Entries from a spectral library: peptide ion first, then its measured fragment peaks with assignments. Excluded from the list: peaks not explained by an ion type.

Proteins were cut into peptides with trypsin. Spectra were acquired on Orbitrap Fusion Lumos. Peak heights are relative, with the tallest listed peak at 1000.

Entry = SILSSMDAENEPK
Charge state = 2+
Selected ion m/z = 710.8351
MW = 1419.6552
# Ion m/z	Rel. Int.	ion
1220.552	312	y11
1107.460	629	y10
1020.429	269	y9
933.393	201	y8
802.357	253	y7
687.329	215	y6
616.293	99	y5
487.252	112	y4
470.222	31	y4-NH3
373.206	25	y3
355.198	75	y3-H2O
314.207	99	b3
244.165	212	y2
244.093	37	internal-EN
201.123	668	b2
173.128	1000	a2
147.113	86	y1
130.086	31	y1-NH3
129.102	160	y1-H2O
Certainty: almost certain, 99%